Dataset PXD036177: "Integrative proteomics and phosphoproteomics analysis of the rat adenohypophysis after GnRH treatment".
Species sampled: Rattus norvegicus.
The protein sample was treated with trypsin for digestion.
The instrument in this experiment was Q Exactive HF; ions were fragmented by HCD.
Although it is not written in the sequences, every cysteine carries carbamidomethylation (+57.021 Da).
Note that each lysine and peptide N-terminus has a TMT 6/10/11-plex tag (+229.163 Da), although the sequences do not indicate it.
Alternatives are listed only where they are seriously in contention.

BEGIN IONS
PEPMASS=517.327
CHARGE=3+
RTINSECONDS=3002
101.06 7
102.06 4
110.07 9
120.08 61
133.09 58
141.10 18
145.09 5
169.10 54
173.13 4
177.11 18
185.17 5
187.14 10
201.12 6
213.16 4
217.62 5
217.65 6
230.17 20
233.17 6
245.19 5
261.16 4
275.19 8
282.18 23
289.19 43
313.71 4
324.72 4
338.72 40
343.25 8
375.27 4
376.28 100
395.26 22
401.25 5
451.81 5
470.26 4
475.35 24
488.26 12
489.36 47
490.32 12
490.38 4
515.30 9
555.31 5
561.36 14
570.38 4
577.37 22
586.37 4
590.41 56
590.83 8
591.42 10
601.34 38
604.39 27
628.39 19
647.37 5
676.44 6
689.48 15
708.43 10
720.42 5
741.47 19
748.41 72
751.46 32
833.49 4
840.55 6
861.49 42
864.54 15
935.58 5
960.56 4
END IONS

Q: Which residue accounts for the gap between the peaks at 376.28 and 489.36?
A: That is a gap of 113.08, so it matches leucine or isoleucine (L/I) (residue mass 113.08).

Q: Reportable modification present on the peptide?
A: No, there is none to report.

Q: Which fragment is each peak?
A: 376.28 -> y1 | 748.41 -> b4 | 120.08 -> Imm-F | 590.41 -> y3 | 489.36 -> y2 | 861.49 -> b5 | 601.34 -> b3 | 230.17 -> tag ion | 689.48 -> y4 | 488.26 -> b2 | 720.42 -> a4 | 245.19 -> y2^2 | 960.56 -> b6 | 102.06 -> Imm-E | 833.49 -> a5

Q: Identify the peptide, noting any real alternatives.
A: EEIFLVTLK (high)

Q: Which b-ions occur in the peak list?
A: b2, b3, b4, b5 and b6.

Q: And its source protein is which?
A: Zinc-alpha-2-glycoprotein (Azgp1, Q63678), residues 89 to 97.

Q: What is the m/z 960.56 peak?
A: m/z: 960.56 | Ion: b6 | Description: the first 6 residues (EEIFLV), charge 1+